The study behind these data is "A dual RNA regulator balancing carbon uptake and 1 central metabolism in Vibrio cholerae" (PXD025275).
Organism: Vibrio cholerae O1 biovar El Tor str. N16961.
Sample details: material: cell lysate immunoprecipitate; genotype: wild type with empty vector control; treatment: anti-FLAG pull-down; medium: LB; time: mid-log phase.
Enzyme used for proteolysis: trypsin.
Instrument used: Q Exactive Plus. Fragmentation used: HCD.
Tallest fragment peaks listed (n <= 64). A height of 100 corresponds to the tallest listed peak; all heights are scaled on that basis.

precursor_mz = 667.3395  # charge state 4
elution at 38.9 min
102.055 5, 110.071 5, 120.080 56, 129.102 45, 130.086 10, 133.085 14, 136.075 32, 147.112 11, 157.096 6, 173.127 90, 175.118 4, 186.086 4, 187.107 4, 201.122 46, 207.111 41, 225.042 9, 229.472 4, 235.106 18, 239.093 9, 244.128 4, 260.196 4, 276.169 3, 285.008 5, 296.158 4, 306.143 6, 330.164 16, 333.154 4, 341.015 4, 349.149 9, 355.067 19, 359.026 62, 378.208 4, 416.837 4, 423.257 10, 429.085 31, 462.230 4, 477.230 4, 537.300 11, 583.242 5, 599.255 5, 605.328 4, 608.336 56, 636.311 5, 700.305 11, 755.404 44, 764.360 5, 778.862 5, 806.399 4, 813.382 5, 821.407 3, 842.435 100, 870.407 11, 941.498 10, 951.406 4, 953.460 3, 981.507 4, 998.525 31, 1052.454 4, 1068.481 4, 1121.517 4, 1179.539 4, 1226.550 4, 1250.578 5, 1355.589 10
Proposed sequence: TVEFKSEDDKAAYAIGVSFANYLK
Match probability: 99%
Mods: none | Formula: C122H184N28O39 | Calculated monoisotopic mass: 2665.3275 Da | Share of listed intensity explained: 73% | Protein: Peptidyl-prolyl cis-trans isomerase (VC_0354, Q9KV04) | Location: 41-64 | Species: Vibrio cholerae | Order not fixed by the main ion series: T1-V2, S6-E7, D8-K10, A12-I15
Annotation: 102.055 is immonium E; 120.080 is immonium F; 129.102 is y1-H2O; 130.086 is y1-NH3; 136.075 is immonium Y; 147.112 is y1; 157.096 is int GV; 173.127 is a2; 186.086 is int AN; 187.107 is int VS; 201.122 is b2; 207.111 is int AY-CO; 235.106 is int AY; 244.128 is int DK; 260.196 is y2; 276.169 is int FK; 296.158 is y5-NH3++; 306.143 is int AAY; 330.164 is b3; 333.154 is int FAN; 349.149 is int ANY; 378.208 is y6++; 423.257 is y3; 462.230 is int ANYL; 477.230 is b4; 537.300 is y4; 605.328 is b5; 608.336 is y5; 755.404 is y6; 821.407 is b7; 842.435 is y7; 941.498 is y8; 981.507 is y9-NH3; 998.525 is y9; 1179.539 is b10; 1250.578 is b11